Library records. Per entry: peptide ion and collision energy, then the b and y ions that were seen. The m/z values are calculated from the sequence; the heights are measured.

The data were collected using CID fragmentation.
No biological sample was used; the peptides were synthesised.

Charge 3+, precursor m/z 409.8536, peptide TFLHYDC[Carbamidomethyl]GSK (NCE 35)
249.123	9	b2
250.137	2	b4^2+
365.147	2	y6^2+
389.182	1	b6^2+
433.677	6	y7^2+
451.197	2	y4
490.219	100	y8^2+
563.753	16	y9^2+
566.224	1	y5
729.287	5	y6

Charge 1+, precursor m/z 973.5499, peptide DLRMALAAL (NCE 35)
385.219	2	b3
587.297	1	b5
700.381	2	b6
745.439	6	y7
771.418	3	b7
842.455	8	b8
858.523	100	y8

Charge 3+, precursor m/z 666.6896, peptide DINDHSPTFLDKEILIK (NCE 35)
229.118	7	b2
243.686	2	y4^2+
260.197	9	y2
343.161	3	b3
372.255	27	y6^2+
373.281	9	y3
429.768	10	y7^2+
440.693	2	b8^2+
458.188	6	b4
486.365	31	y4
514.228	20	b9^2+
559.845	8	y9^2+
570.770	3	b10^2+
595.247	12	b5
610.368	3	y10^2+
615.408	22	y5
628.283	99	b11^2+
658.895	14	y11^2+
682.279	12	b6
692.331	1	b12^2+
702.411	44	y12^2+
743.503	17	y6
756.852	21	b13^2+
770.940	69	y13^2+
779.332	1	b7
813.394	29	b14^2+
828.454	33	y14^2+
858.529	39	y7
869.936	42	b15^2+
880.380	16	b8
885.475	100	y15^2+
926.478	36	b16^2+
971.614	12	y8
1027.448	24	b9
1118.682	3	y9
1140.532	19	b10
1255.559	19	b11
1316.782	7	y11

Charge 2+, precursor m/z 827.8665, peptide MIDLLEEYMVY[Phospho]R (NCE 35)
245.132	3	b2
360.159	29	b3
418.149	62	y2
470.685	11	y6^2+
473.243	35	b4
517.217	61	y3
535.207	3	y7^2+
586.327	41	b5
591.749	98	y8^2+
648.258	77	y4
705.804	23	y10^2+
715.370	49	b6
762.346	14	y11^2+
811.321	86	y5
844.412	22	b7
940.363	70	y6
1007.475	40	b8
1069.406	100	y7
1138.516	37	b9
1182.490	58	y8
1237.584	45	b10
1295.574	20	y9
1410.601	40	y10
1480.614	12	b11

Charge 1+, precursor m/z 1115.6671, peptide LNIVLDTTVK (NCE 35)
341.218	12	b3
347.229	4	y3
440.287	33	b4
448.277	100	y4
553.371	20	b5
563.304	67	y5
668.398	37	b6
676.388	71	y6
769.445	42	b7
775.456	42	y7
870.493	44	b8
888.540	39	y8
969.562	43	b9
1002.583	21	y9

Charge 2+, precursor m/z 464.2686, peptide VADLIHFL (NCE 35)
171.113	29	b2
279.170	6	y2
286.140	18	b3
379.216	2	y6^2+
398.721	16	b7^2+
399.224	26	b4
414.734	2	y7^2+
416.229	20	y3
512.308	9	b5
529.313	38	y4
642.397	16	y5
649.367	10	b6
757.424	100	y6
796.435	6	b7
828.461	14	y7

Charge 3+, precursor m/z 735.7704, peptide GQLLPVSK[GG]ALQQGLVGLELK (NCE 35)
260.197	2	y2
299.171	22	b3
389.239	3	y3
412.255	20	b4
469.277	1	b8^2+
478.792	2	y9^2+
502.324	3	y4
509.308	1	b5
542.822	2	y10^2+
559.345	16	y5
561.338	2	b10^2+
599.364	6	y11^2+
608.377	4	b6
625.367	3	b11^2+
634.882	2	y12^2+
658.413	10	y6
689.396	5	b12^2+
695.409	2	b7
717.907	6	b13^2+
755.951	3	y13^2+
771.497	4	y7
774.449	7	b14^2+
799.467	7	y14^2+
823.983	9	b15^2+
828.519	13	y8
849.001	2	y15^2+
852.494	3	b16^2+
897.528	100	y16^2+
909.036	2	b17^2+
937.547	2	b8
956.578	8	y9
973.557	2	b18^2+
1008.584	2	b9
1010.612	29	y18^2+
1030.099	3	b19^2+
1084.636	3	y10
1121.668	2	b10

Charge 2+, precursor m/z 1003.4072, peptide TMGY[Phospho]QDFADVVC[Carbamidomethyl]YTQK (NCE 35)
290.117	2	b3
376.219	12	y3
506.742	2	y8^2+
533.147	9	b4
539.282	15	y4
542.261	1	y9^2+
615.795	1	y10^2+
661.205	8	b5
673.308	2	y11^2+
699.313	100	y5
737.338	4	y12^2+
776.232	23	b6
798.381	80	y6
858.852	6	y13^2+
887.363	27	y14^2+
897.450	39	y7
923.300	23	b7
952.883	6	y15^2+
994.338	40	b8
1012.477	41	y8
1083.514	70	y9
1109.365	22	b9
1208.433	27	b10
1230.582	38	y10
1307.501	29	b11
1345.609	38	y11
1467.532	8	b12
1473.668	18	y12
1630.595	9	b13
1716.698	2	y13
1731.643	2	b14
1773.719	5	y14
1859.702	4	b15

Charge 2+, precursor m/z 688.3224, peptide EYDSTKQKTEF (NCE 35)
293.113	7	b2
295.129	15	y2
326.669	1	y5^2+
362.661	1	b6^2+
390.716	6	y6^2+
396.177	12	y3
408.140	6	b3
441.240	7	y7^2+
484.756	36	y8^2+
490.738	3	b8^2+
524.271	32	y4
541.262	20	b9^2+
542.269	55	y9^2+
605.783	100	b10^2+
623.801	82	y10^2+
652.330	38	y5
724.315	8	b6
780.425	38	y6
852.373	17	b7
881.473	19	y7
968.505	36	y8
980.468	48	b8
1081.516	17	b9
1083.532	24	y9
1210.559	1	b10

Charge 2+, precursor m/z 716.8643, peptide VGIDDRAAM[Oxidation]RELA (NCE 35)
467.250	67	y8^2+
524.764	100	y9^2+
615.798	22	b11^2+
672.340	22	b12^2+

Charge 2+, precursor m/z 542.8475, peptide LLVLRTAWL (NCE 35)
227.175	30	b2
298.218	3	b5^2+
318.181	41	y2
323.687	2	y5^2+
326.244	15	b3
384.261	2	b7^2+
389.218	5	y3
429.763	20	y7^2+
439.328	9	b4
477.300	100	b8^2+
486.305	15	y8^2+
490.266	22	y4
595.429	17	b5
646.367	18	y5
696.477	7	b6
759.451	34	y6
767.514	84	b7
858.520	87	y7
953.593	25	b8
971.604	4	y8

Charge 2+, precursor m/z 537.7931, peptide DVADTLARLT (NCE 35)
215.103	24	b2
233.150	27	y2
286.140	10	b3
287.190	2	y5^2+
337.713	2	y6^2+
389.251	38	y3
395.227	4	y7^2+
401.167	15	b4
421.722	86	b8^2+
430.745	11	y8^2+
460.288	83	y4
478.264	67	b9^2+
480.280	10	y9^2+
502.214	39	b5
573.372	28	y5
615.298	47	b6
674.420	20	y6
686.336	28	b7
789.446	24	y7
842.437	100	b8
860.484	52	y8
955.521	50	b9

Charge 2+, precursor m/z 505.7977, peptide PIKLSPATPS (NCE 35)
203.103	67	y2
211.144	3	b2
270.181	3	b5^2+
304.150	7	y3
339.239	5	b3
375.187	6	y4
400.729	5	y8^2+
404.750	27	b8^2+
452.323	20	b4
453.276	53	b9^2+
472.240	19	y5
539.355	16	b5
559.272	3	y6
636.408	1	b6
672.356	5	y7
707.445	8	b7
800.451	7	y8
808.493	100	b8
905.545	3	b9

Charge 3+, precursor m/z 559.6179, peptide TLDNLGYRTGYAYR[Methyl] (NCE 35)
215.139	5	b2
330.166	1	b3
423.235	2	y3
444.209	1	b4
450.738	3	y7^2+
517.767	1	b9^2+
532.270	5	y8^2+
546.278	2	b10^2+
586.298	2	y4
617.322	4	y10^2+
627.809	2	b11^2+
643.320	3	y5
674.344	10	y11^2+
731.857	100	y12^2+
744.367	3	y6
788.399	2	y13^2+